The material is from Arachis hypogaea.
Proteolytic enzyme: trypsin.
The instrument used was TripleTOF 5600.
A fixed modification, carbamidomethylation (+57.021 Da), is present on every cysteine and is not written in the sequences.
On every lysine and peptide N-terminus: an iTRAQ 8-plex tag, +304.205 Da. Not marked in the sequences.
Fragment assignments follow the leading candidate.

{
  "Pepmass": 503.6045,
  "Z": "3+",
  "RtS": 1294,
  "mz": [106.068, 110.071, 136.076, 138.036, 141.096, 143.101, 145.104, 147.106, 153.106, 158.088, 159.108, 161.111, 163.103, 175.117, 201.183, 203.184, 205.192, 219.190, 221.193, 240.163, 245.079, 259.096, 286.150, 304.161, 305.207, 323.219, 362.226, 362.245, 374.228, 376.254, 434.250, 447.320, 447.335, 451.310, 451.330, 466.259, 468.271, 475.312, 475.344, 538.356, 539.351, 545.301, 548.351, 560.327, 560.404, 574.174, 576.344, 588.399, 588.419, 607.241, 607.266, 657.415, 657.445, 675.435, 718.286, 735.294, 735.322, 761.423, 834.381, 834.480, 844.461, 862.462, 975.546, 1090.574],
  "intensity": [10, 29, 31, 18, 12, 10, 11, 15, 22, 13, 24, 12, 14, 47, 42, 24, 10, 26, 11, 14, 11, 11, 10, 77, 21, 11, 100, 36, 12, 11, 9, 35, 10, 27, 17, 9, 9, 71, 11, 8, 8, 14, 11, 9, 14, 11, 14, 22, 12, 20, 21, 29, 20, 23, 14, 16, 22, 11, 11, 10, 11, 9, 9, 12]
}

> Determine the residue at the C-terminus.
The residue is arginine (R).

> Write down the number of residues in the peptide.
Its length is 11 residues.

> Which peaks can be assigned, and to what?
175.117: y1
304.161: y2
607.241: y5
735.322: y6
834.381: y7
475.312: b2
588.399: b3
675.435: b4
286.150: y2-H2O
718.286: y6-NH3
657.415: b4-H2O
447.320: a2
560.404: a3

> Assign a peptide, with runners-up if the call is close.
- GLLSVQGMDER: 0.99

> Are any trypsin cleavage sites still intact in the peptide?
Zero.

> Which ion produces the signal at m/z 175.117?
m/z 175.117, ion y1, the last residue (R), charge 1+.

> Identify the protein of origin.
COBW domain-containing protein (DS421_19g669360, A0A6B9VBU7), residues 406 to 416; it is shared, with other genes numbering 2.

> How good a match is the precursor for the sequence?
Calculated m/z: 503.6063; error: -3.6 ppm.